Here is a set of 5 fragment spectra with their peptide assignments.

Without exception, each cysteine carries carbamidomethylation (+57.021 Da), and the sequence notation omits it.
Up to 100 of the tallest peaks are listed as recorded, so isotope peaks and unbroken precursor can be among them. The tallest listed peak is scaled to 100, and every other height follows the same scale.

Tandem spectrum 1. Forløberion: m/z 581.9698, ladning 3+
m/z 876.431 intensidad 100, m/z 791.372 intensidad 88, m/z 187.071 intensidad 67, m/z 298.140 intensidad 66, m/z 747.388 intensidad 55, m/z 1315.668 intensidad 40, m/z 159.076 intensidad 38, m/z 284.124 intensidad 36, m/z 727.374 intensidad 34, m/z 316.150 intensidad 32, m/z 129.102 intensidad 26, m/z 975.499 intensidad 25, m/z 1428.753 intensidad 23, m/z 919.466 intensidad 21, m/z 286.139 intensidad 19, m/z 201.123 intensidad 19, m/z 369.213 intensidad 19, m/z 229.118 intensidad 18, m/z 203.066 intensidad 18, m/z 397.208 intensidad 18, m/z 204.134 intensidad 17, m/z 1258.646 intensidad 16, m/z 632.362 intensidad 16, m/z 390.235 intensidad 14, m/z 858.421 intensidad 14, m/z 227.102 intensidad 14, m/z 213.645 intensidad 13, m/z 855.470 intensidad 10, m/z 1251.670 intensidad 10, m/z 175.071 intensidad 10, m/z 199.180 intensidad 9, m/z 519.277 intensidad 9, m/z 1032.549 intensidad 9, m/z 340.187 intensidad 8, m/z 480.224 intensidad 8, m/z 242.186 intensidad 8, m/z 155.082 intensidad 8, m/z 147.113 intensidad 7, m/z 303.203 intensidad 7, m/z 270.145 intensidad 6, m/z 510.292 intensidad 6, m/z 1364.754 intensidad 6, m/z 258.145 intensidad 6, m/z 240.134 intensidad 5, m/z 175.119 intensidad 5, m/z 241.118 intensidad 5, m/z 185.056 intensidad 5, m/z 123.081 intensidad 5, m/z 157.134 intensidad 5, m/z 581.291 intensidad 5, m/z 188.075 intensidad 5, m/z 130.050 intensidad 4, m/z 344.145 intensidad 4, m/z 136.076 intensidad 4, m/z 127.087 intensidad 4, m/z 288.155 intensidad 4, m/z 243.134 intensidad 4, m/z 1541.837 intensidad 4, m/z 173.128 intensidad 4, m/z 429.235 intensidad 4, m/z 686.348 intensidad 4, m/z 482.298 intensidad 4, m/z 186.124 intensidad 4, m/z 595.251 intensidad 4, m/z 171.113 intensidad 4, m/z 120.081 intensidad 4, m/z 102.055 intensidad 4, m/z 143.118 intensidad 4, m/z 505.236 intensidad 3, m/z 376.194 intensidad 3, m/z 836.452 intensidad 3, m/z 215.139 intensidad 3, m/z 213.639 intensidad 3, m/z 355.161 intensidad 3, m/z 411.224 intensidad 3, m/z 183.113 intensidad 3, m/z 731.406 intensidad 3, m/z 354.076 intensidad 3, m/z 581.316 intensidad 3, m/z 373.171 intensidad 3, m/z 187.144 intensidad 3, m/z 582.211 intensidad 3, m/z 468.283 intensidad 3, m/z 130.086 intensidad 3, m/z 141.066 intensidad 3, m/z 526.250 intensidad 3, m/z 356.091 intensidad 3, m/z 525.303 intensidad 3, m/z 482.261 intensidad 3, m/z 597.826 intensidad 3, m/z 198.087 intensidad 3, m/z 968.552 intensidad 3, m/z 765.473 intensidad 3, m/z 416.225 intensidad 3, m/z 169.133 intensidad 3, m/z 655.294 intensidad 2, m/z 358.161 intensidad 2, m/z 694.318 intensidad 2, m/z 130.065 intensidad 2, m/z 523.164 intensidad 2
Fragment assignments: 175.119: y(1), 480.224: y(4), 595.251: y(5), 694.318: y(6), 791.372: y(7), 919.466: y(8), 1032.549: y(9), 1258.646: y(11), 1315.668: y(12), 1428.753: y(13), 1541.837: y(14), 203.066: b(2), 316.150: b(3), 429.235: b(4), 416.225: y(4)-CH4SO, 727.374: y(7)-CH4SO, 855.470: y(8)-CH4SO, 968.552: y(9)-CH4SO, 1251.670: y(12)-CH4SO, 1364.754: y(13)-CH4SO, 185.056: b(2)-H2O, 298.140: b(3)-H2O, 411.224: b(4)-H2O, 175.071: a(2), 288.155: a(3), 284.124: GPE internal, 286.139: VDA internal, 340.187: PEI internal, 397.208: LGPE internal, 468.283: PEIK internal, 102.055: imm. E
Peptide call: DSLLGPEIKPVDAM[+15.9949]SR (near certain)
Bond coverage: 11 of 15
Neutral mass: 1742.888 Da

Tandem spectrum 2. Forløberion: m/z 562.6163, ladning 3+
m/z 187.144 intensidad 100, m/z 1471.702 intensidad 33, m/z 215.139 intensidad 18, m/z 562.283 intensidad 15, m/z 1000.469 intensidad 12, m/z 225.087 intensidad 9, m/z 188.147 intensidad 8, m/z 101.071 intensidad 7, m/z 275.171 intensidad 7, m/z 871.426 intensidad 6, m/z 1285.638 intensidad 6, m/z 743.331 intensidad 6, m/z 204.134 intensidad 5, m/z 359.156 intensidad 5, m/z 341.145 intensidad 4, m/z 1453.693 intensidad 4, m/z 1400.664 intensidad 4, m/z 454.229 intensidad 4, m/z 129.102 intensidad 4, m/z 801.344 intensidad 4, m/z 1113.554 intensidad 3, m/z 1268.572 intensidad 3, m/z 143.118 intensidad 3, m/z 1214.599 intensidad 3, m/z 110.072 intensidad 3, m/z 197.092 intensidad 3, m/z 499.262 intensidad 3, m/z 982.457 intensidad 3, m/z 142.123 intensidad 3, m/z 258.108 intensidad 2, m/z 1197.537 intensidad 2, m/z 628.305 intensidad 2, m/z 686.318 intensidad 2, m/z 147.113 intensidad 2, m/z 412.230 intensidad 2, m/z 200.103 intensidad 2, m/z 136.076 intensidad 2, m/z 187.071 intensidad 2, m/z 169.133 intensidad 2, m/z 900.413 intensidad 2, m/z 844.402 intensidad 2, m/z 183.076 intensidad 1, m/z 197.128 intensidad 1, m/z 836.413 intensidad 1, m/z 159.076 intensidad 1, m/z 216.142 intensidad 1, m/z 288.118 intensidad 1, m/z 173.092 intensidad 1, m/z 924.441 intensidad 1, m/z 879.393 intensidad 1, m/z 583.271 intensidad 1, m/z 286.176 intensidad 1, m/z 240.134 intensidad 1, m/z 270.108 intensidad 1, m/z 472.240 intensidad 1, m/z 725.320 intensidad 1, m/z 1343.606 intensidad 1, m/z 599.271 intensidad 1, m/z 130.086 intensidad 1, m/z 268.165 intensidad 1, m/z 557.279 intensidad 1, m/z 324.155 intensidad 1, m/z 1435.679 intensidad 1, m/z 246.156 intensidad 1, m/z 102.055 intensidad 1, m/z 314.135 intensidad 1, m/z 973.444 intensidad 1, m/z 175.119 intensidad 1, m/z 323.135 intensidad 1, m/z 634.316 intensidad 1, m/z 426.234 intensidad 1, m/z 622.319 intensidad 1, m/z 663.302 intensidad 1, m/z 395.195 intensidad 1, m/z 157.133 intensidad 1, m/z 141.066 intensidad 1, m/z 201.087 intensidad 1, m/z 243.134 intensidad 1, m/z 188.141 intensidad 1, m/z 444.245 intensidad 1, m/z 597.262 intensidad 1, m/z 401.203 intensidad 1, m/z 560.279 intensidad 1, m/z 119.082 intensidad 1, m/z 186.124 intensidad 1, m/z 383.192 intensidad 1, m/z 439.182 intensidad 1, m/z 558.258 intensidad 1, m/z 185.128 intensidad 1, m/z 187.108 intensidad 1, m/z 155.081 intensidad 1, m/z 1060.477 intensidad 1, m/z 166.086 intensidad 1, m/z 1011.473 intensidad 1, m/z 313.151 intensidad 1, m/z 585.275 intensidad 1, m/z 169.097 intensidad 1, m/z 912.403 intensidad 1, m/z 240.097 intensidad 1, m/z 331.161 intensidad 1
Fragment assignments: 147.113: y(1), 204.134: y(2), 275.171: y(3), 412.230: y(4), 499.262: y(5), 628.305: y(6), 743.331: y(7), 871.426: y(8), 1000.469: y(9), 1113.554: y(10), 557.279: y(10)++, 1214.599: y(11), 1285.638: y(12), 1400.664: y(13), 1471.702: y(14), 215.139: b(2), 286.176: b(3), 401.203: b(4), 472.240: b(5), 129.102: y(1)-H2O, 130.086: y(1)-NH3, 186.124: y(2)-H2O, 187.108: y(2)-NH3, 725.320: y(7)-H2O, 982.457: y(9)-H2O, 634.316: y(12)-H2O++, 1453.693: y(14)-H2O, 197.128: b(2)-H2O, 268.165: b(3)-H2O, 383.192: b(4)-H2O, 454.229: b(5)-H2O, 187.144: a(2), 444.245: a(5), 155.081: AT-H2O internal, 157.133: IA-CO internal, 159.076: AD-CO internal, 173.092: AT internal, 185.128: IA internal, 187.071: AD internal, 243.134: IE internal, 258.108: ADA internal, 270.108: DAT-H2O internal, 288.118: DAT internal, 359.156: ADAT internal, 102.055: imm. E, 110.072: imm. H, 188.147: a(2) M+1, 216.142: b(2) M+1
Peptide call: TIADATIEKDESHAGK (near certain)
Bond coverage: 14 of 15
From protein: Protein XAP5 CIRCADIAN TIMEKEEPER (LOC104247420, A0A1U7YSC9)
Neutral mass: 1684.827 Da

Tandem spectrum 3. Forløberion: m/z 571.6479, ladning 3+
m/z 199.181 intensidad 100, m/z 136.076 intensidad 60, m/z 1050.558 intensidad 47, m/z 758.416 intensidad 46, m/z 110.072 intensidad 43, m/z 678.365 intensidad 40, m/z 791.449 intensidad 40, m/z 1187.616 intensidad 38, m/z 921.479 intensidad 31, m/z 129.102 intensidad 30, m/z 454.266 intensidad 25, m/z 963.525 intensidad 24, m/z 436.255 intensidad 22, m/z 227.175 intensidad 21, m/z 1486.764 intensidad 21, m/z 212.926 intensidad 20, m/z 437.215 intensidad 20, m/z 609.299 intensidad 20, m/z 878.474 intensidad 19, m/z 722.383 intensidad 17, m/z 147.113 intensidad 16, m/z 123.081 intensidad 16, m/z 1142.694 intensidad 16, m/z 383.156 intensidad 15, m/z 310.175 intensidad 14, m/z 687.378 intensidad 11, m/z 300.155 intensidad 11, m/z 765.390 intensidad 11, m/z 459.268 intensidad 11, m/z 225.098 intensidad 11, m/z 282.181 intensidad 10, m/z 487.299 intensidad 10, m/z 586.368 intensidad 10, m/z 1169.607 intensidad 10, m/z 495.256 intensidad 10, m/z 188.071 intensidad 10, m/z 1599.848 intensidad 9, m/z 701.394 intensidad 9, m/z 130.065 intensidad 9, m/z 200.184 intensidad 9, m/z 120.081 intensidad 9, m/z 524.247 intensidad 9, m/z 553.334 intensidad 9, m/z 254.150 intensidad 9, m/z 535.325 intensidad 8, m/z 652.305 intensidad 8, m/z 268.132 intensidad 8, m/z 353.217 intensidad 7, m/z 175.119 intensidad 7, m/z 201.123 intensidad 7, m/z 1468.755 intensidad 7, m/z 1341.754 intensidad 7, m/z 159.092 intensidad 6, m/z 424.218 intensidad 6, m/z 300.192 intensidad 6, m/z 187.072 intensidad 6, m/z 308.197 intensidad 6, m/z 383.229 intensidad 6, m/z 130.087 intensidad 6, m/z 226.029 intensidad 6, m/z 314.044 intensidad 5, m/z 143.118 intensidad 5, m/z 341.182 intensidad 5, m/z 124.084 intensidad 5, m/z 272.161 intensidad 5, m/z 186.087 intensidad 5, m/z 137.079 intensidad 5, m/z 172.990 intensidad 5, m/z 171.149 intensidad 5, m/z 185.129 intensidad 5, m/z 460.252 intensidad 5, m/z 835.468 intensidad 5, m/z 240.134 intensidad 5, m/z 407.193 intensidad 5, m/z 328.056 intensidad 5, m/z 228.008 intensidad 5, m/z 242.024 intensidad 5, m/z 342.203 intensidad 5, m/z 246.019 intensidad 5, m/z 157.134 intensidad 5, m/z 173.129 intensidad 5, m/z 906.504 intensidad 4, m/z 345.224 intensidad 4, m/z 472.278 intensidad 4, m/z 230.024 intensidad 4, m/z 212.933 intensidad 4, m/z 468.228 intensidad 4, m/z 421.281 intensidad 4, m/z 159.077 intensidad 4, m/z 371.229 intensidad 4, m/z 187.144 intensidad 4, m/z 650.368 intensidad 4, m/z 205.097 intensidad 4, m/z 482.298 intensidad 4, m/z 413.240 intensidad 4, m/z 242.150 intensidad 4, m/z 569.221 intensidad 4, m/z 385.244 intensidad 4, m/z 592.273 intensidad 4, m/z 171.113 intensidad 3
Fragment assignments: 147.113: y(1), 310.175: y(2), 424.218: y(3), 495.256: y(4), 609.299: y(5), 722.383: y(6), 835.468: y(7), 906.504: y(8), 963.525: y(9), 1050.558: y(10), 1187.616: y(11), 1486.764: y(14), 1599.848: y(15), 227.175: b(2), 342.203: b(3), 413.240: b(4), 878.474: b(9), 129.102: y(1)-H2O, 130.087: y(1)-NH3, 407.193: y(3)-NH3, 592.273: y(5)-NH3, 1169.607: y(11)-H2O, 1468.755: y(14)-H2O, 199.181: a(2), 385.244: a(4), 157.134: AI-CO internal, 159.077: DA-CO internal, 185.129: AI internal, 186.087: NA internal, 187.072: DA internal, 225.098: HS internal, 242.150: GAL internal, 300.155: IDA internal, 437.215: DAIH internal, 110.072: imm. H, 136.076: imm. Y, 137.079: imm. Y M+1, 200.184: a(2) M+1
Peptide call: IIDAIHSGALLNANYK (near certain)
Bond coverage: 15 of 15
Neutral mass: 1711.922 Da

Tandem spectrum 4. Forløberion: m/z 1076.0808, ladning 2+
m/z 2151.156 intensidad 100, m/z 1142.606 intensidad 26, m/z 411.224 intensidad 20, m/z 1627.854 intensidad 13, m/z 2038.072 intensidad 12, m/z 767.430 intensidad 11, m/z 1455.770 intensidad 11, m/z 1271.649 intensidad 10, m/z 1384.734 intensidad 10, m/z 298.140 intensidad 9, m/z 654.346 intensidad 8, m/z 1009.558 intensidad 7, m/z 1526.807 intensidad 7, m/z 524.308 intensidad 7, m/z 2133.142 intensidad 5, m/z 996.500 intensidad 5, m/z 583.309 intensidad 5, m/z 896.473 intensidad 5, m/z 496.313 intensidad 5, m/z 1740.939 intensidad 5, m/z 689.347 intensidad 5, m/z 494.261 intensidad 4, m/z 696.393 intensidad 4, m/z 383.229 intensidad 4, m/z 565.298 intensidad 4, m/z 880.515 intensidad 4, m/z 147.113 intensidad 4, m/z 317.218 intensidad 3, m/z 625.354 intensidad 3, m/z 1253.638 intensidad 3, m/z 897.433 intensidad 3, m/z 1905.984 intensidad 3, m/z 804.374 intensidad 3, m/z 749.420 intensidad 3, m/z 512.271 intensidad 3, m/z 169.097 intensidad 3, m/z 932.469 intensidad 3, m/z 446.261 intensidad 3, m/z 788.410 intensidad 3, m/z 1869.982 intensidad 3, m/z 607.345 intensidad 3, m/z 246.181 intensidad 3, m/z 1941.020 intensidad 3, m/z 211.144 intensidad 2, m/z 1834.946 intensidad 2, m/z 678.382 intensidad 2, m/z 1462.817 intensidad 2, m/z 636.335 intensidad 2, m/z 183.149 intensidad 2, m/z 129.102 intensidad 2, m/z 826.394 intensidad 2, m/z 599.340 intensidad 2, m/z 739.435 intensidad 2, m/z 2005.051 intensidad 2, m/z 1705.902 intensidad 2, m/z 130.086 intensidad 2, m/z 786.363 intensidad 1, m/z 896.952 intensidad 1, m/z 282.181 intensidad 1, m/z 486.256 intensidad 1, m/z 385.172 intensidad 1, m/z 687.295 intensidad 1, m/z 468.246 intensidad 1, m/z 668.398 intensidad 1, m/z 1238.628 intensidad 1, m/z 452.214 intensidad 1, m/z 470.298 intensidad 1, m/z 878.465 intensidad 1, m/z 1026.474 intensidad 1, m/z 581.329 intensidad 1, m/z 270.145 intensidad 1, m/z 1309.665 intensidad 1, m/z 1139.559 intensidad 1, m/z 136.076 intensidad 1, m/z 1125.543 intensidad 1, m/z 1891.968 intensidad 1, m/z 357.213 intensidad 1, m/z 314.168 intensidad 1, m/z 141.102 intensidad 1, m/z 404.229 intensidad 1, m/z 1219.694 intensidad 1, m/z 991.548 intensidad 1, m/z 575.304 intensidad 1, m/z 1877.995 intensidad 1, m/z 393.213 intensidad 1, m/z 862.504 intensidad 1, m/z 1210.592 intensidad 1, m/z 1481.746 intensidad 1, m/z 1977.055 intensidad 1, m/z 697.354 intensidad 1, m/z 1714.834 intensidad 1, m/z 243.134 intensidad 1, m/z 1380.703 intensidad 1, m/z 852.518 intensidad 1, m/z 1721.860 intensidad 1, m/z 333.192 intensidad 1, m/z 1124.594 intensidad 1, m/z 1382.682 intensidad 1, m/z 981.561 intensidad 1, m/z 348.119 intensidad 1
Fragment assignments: 147.113: y(1), 246.181: y(2), 317.218: y(3), 446.261: y(4), 575.304: y(5), 689.347: y(6), 804.374: y(7), 932.469: y(8), 1142.606: y(10), 1271.649: y(11), 1384.734: y(12), 1455.770: y(13), 1526.807: y(14), 1627.854: y(15), 1740.939: y(16), 1869.982: y(17), 1941.020: y(18), 2038.072: y(19), 211.144: b(2), 282.181: b(3), 411.224: b(4), 524.308: b(5), 625.354: b(6), 696.393: b(7), 767.430: b(8), 880.515: b(9), 1009.558: b(10), 1219.694: b(12), 1462.817: b(14), 1705.902: b(16), 1834.946: b(17), 1905.984: b(18), 2005.051: b(19), 129.102: y(1)-H2O, 130.086: y(1)-NH3, 786.363: y(7)-H2O, 1124.594: y(10)-H2O, 1253.638: y(11)-H2O, 393.213: b(4)-H2O, 607.345: b(6)-H2O, 678.382: b(7)-H2O, 749.420: b(8)-H2O, 862.504: b(9)-H2O, 991.548: b(10)-H2O, 183.149: a(2), 383.229: a(4), 496.313: a(5), 668.398: a(7), 739.435: a(8), 852.518: a(9), 981.561: a(10), 1877.995: a(18), 1977.055: a(19), 2151.156: p, 141.102: PA-CO internal, 169.097: PA internal, 243.134: EI internal, 298.140: PAE internal, 357.213: IKD internal, 512.271: PAEIT internal, 583.309: PAEITA internal, 697.354: PIKDNE internal
Peptide call: IPAEITAALEPIKDNEEAVK (near certain)
Bond coverage: 18 of 19
From protein: Methylenetetrahydrofolate reductase (LOC107832493, A0A1S4DQY5)
Neutral mass: 2150.147 Da

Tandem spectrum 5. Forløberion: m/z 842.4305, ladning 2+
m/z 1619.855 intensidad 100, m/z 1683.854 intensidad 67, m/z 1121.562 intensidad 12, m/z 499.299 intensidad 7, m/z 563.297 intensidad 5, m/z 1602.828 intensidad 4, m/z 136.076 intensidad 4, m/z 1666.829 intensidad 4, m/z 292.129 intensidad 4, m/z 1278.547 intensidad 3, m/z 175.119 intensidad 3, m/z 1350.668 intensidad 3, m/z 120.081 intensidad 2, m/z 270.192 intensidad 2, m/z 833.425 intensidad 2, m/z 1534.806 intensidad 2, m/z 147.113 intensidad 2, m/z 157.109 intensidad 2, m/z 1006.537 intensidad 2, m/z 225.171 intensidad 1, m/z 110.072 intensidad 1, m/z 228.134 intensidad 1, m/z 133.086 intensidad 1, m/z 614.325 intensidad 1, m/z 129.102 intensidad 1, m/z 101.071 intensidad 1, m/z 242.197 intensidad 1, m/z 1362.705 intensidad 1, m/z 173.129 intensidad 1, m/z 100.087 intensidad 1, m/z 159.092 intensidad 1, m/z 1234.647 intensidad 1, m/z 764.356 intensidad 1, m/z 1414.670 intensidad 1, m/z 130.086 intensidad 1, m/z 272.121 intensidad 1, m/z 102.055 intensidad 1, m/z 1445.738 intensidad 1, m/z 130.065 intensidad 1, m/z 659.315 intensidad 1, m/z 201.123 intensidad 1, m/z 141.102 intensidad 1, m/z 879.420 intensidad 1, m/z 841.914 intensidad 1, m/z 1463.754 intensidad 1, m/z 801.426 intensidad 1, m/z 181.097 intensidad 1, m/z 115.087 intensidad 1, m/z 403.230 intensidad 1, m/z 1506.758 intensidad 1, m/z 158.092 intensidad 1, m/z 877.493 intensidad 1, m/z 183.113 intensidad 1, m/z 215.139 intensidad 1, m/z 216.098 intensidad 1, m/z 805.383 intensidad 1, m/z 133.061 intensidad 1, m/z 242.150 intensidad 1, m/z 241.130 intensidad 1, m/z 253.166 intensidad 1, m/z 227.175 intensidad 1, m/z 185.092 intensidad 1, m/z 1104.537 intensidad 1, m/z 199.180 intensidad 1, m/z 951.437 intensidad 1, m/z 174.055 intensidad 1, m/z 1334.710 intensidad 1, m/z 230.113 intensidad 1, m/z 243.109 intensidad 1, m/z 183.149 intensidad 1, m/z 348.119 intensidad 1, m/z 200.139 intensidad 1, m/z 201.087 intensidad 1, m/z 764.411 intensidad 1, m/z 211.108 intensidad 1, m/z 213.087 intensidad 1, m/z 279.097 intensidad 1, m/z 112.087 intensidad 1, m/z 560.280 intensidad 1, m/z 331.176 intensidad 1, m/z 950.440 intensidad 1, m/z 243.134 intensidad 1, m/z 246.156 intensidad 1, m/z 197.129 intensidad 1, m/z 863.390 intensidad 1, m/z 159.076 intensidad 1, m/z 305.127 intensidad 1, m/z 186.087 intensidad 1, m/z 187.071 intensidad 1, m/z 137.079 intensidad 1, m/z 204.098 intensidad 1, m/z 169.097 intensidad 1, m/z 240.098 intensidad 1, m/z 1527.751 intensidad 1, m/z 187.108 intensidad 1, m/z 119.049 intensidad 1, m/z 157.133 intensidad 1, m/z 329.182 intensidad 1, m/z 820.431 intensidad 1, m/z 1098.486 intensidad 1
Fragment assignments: 175.119: y(1), 563.297: y(4), 659.315: y(10)++, 1414.670: y(11), 1527.751: y(12), 270.192: b(2), 764.411: b(6), 877.493: b(7), 1006.537: b(8), 1121.562: b(9), 1234.647: b(10), 1362.705: b(11), 157.109: y(1)-H2O, 158.092: y(1)-NH3, 305.127: y(2)-NH3, 499.299: y(4)-CH4SO, 614.325: y(5)-CH4SO, 1350.668: y(11)-CH4SO, 1463.754: y(12)-CH4SO, 253.166: b(2)-NH3, 1104.537: b(9)-NH3, 1445.738: b(12)-CH4SO, 242.197: a(2), 1334.710: a(11), 833.425: p-H2O++, 1683.854: p, 101.071: imm. Q, 102.055: imm. E, 112.087: imm. R-NH3, 120.081: imm. F, 136.076: imm. Y, 137.079: imm. Y M+1
Peptide call: RIPFSYLEDIQM[+15.9949]R (very likely)
Bond coverage: 10 of 12
Neutral mass: 1682.846 Da

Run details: The sample was obtained from Nicotiana benthamiana. The digestion used trypsin. Where isotope peaks gave a fragment's charge, it was converted to its singly charged m/z.